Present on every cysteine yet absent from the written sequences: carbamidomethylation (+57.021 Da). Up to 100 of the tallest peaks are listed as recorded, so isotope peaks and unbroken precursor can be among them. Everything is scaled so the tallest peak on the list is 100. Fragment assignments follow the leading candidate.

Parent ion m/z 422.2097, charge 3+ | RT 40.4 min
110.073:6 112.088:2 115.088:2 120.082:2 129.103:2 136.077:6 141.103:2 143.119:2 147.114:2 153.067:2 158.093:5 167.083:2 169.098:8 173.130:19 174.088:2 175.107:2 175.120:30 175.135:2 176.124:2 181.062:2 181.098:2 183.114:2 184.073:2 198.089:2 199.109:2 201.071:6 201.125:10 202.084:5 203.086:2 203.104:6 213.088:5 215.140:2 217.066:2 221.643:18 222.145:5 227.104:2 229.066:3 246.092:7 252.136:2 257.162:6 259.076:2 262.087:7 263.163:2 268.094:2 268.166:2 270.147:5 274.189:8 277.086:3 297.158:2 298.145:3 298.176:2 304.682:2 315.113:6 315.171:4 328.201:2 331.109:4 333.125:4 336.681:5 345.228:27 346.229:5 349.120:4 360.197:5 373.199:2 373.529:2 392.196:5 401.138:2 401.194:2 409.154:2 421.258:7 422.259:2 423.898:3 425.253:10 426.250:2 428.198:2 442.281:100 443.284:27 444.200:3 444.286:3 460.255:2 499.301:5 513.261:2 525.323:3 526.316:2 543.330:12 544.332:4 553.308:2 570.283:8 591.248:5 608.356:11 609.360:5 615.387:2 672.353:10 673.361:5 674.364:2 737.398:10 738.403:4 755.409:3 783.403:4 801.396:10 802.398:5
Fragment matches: 175.120 y_1 +R, 274.189 y_2 +V, 345.228 y_3 +A, 442.281 y_4 +P, 221.643 y_4 2+, 543.330 y_5 +T, 373.199 y_10 3+, 262.087 b_2 +M[Oxidation]N, 349.120 b_3 +S, 591.248 b_5 +LE, 158.093 y_1-NH3, 257.162 y_2-NH3, 328.201 y_3-NH3, 425.253 y_4-NH3, 525.323 y_5-H2O, 263.163 y_5-H2O 2+, 198.089 b_2-CH4SO, 331.109 b_3-H2O, 444.200 b_4-H2O, 141.103 int(PA-CO), 169.098 int(PA), 173.130 int(SL-CO), 174.088 int(NS-CO), 181.098 int(TP-H2O), 183.114 int(SL-H2O), 184.073 int(NS-H2O), 199.109 int(TP), 201.125 int(SL), 202.084 int(NS), 252.136 int(TPA-H2O), 268.166 int(PAV), 270.147 int(TPA), 297.158 int(NSL-H2O), 315.171 int(NSL), 112.088 imm R-NH3, 176.124 y_1 13C, 222.145 y_4 2+ 13C, 346.229 y_3 13C, 443.284 y_4 13C, 444.286 y_4 13C2, 544.332 y_5 13C
Best hit: M[Oxidation]NSLEMTPAVR, tentative; MNSLEM[Oxidation]TPAVR, tentative
Too few site-determining ions to place the modification firmly.
Measured neutral mass: 1263.607 Da

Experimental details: The sample was sourced from Homo sapiens. The proteins underwent trypsin digestion. MS/MS fragmentation: HCD.